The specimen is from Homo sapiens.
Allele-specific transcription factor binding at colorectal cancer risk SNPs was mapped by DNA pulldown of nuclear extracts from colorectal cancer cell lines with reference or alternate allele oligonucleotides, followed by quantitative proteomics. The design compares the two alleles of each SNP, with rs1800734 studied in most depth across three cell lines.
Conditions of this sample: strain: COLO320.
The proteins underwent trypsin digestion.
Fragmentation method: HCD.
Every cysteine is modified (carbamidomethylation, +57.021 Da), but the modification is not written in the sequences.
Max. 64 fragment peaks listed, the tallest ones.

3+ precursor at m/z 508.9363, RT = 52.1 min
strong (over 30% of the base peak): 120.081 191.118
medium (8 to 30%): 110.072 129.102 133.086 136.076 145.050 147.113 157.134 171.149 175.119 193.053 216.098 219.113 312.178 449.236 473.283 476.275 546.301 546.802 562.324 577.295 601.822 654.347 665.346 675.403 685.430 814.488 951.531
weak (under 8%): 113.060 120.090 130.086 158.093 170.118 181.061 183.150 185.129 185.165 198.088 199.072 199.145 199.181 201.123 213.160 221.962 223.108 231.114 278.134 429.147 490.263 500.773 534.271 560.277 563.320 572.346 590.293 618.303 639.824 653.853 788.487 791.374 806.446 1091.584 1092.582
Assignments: y1 (175.119); y2 (312.178); y3 (449.236); y4 (562.324); y5 (675.403); y6 (788.487); y9 (1091.584); y9²⁺ (546.301); y11²⁺ (653.853); b2 (219.113); y1-NH3 (158.093); y10-NH3²⁺ (601.822); a2 (191.118); internal SQ-H2O (198.088); internal SQ (216.098); imm. H (110.072); imm. F (120.081); y9²⁺ 13C (546.802)
Candidate peptides:
1. AFSQSTDLIIHHR (prob. 0.99)
Modifications: none; Chemical formula: C67H105N21O20; Calculated mass: 1523.7845 Da; Error: +1.7 ppm; Explained intensity: 52%; From protein: Zinc finger protein 594 (ZNF594, Q96JF6); Position in protein: 247-259; Neutral mass: 1523.787 Da